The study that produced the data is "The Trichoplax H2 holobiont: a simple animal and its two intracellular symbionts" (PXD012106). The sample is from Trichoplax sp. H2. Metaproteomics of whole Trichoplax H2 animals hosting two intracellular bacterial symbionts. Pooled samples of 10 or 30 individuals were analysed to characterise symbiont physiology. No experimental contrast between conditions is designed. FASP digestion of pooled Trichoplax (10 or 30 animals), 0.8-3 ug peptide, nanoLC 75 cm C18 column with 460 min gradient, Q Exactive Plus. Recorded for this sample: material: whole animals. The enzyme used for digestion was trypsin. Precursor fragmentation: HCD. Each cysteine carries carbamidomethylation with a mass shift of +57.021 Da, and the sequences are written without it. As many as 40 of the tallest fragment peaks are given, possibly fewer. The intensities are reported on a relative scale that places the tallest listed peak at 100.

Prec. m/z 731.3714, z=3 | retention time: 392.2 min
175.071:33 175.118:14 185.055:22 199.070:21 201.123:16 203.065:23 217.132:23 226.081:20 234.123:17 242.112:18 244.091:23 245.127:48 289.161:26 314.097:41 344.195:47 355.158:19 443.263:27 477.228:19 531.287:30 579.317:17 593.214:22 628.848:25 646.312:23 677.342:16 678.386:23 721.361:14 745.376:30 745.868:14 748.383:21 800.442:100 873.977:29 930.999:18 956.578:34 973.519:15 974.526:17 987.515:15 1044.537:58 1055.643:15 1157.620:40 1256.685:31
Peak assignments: 175.07 -> a2, 175.12 -> y1, 185.06 -> b2-H2O, 203.07 -> b2, 217.13 -> internal FP-CO, 226.08 -> internal EN-H2O, 244.09 -> internal EN, 245.13 -> internal FP, 289.16 -> y2, 314.10 -> b3-H2O, 344.20 -> internal PFV, 443.26 -> internal PFVV, 531.29 -> y4, 579.32 -> y10(2+), 593.21 -> b5, 628.85 -> y11(2+), 646.31 -> y5, 678.39 -> y12(2+), 745.38 -> y6, 800.44 -> y14(2+), 873.98 -> y15(2+), 931.00 -> y16(2+), 987.52 -> y8, 1044.54 -> y9, 1157.62 -> y10, 1256.69 -> y11
Peptide call: DSENFPFVVLGNKVDLENR (99%)
PTMs: none
Formula: C97H150N26O32
Monoisotopic mass: 2191.0909 Da
Intensity explained: 76%
Backbone bonds with an ion: 14 of 18
From protein: Rab7 protein (TRIADDRAFT_20105, B3RID8)
Location: 114-132
Precursor neutral mass: 2191.092 Da